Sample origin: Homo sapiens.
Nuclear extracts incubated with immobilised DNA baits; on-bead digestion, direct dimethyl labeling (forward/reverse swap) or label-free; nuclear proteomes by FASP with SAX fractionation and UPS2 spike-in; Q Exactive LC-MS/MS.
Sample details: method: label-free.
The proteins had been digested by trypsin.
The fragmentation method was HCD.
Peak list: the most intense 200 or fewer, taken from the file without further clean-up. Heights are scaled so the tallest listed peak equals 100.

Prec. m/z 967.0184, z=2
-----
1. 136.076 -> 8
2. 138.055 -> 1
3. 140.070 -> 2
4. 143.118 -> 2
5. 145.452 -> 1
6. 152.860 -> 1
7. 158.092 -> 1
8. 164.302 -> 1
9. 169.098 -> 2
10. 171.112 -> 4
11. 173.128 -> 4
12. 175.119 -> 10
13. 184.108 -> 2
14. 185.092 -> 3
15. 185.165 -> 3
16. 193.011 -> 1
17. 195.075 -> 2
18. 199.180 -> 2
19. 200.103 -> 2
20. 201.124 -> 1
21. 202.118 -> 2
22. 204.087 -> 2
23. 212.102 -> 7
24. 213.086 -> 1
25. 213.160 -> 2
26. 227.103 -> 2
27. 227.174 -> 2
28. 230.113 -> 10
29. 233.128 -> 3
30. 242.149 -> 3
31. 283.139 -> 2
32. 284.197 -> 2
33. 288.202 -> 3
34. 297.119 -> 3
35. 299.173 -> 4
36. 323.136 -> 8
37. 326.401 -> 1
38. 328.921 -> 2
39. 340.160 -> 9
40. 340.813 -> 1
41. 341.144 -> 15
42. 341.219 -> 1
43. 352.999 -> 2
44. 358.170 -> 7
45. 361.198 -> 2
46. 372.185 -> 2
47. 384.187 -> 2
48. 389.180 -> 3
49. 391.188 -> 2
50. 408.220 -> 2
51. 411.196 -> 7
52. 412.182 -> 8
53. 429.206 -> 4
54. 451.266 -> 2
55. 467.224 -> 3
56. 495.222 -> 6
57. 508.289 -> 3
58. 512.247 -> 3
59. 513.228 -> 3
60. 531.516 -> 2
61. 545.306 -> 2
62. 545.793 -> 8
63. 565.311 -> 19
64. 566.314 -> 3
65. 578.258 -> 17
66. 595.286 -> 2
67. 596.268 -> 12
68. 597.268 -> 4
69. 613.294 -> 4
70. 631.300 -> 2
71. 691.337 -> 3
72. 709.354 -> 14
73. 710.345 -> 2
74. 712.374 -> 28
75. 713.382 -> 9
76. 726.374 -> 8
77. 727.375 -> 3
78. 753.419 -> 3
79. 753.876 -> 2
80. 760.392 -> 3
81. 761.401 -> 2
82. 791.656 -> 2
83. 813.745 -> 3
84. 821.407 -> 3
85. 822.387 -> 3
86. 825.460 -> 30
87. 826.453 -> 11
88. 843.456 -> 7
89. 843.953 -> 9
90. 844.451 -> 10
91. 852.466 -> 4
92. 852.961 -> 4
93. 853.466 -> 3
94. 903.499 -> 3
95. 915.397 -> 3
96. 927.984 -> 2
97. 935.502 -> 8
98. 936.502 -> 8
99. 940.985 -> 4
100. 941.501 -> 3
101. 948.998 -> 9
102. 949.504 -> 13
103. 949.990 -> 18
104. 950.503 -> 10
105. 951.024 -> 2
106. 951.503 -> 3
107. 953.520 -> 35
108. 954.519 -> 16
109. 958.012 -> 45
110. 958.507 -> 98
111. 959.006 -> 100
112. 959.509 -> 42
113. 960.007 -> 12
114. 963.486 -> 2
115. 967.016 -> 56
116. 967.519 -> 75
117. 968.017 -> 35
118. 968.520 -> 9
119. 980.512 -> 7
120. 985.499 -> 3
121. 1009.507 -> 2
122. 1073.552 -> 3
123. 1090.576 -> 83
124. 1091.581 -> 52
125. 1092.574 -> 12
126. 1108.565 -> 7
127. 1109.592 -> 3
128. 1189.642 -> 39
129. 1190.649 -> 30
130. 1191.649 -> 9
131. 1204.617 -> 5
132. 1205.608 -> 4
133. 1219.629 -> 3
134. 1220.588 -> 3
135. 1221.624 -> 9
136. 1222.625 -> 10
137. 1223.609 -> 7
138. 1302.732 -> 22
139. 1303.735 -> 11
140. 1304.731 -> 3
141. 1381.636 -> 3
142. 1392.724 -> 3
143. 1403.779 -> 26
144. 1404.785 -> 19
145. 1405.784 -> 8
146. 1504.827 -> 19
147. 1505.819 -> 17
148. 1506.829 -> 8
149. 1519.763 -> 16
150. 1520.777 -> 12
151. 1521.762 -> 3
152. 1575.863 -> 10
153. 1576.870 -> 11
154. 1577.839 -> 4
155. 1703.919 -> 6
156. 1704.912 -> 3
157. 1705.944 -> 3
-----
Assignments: 175.119 = y(1) +R, 288.202 = y(2) +L, 451.266 = y(3) +Y, 508.289 = y(4) +G, 565.311 = y(5) +G, 712.374 = y(6) +F, 825.460 = y(7) +I, 953.520 = y(8) +Q, 1090.576 = y(9) +H, 545.793 = y(9)^2, 1189.642 = y(10) +V, 1302.732 = y(11) +L, 1403.779 = y(12) +T, 1504.827 = y(13) +T, 1575.863 = y(14) +A, 1703.919 = y(15) +Q, 852.466 = y(15)^2, 230.113 = b(2) +QT, 358.170 = b(3) +Q, 429.206 = b(4) +A, 631.300 = b(6) +TT, 843.456 = b(8) +LV, 980.512 = b(9) +H, 1108.565 = b(10) +Q, 158.092 = y(1)-NH3, 936.502 = y(8)-NH3, 1073.552 = y(9)-NH3, 843.953 = y(15)-NH3^2, 212.102 = b(2)-H2O, 213.086 = b(2)-NH3, 340.160 = b(3)-H2O, 341.144 = b(3)-NH3, 411.196 = b(4)-H2O, 412.182 = b(4)-NH3, 512.247 = b(5)-H2O, 513.228 = b(5)-NH3, 613.294 = b(6)-H2O, 726.374 = b(7)-H2O, 963.486 = b(9)-NH3, 1204.617 = b(11)-NH3, 202.118 = a(2), 958.012 = p-H2O^2, 958.507 = p-NH3^2, 967.016 = p^2, 185.165 = internal-LV-CO, 200.103 = internal-QA, 213.160 = internal-LV, 242.149 = internal-QI, 136.076 = Imm-Y, 566.314 = y(5) isotope, 713.382 = y(6) isotope, 727.375 = b(7)-H2O isotope, 844.451 = y(15)-NH3^2 isotope, 852.961 = y(15)^2 isotope, 853.466 = y(15)^2 2nd isotope, 954.519 = y(8) isotope, 959.006 = p-NH3^2 isotope, 959.509 = p-NH3^2 2nd isotope, 960.007 = p-NH3^2 3rd isotope, 967.519 = p^2 isotope, 968.017 = p^2 2nd isotope, 968.520 = p^2 3rd isotope, 1091.581 = y(9) isotope, 1190.649 = y(10) isotope, 1191.649 = y(10) 2nd isotope, 1303.735 = y(11) isotope, 1304.731 = y(11) 2nd isotope, 1404.785 = y(12) isotope, 1405.784 = y(12) 2nd isotope, 1505.819 = y(13) isotope, 1506.829 = y(13) 2nd isotope, 1576.870 = y(14) isotope, 1704.912 = y(15) isotope
Candidate: QTQATTLVHQIFGGYLR (confidence 0.99)
PTMs: none
Molecular formula: C87H137N25O25
Calculated mass: 1932.0217 Da
Error: +0.3 ppm
Intensity explained: 77%
Protein: Ubiquitin carboxyl-terminal hydrolase 36 (USP36, Q9P275)
Position in protein: 234-250
Protein's organism: Homo sapiens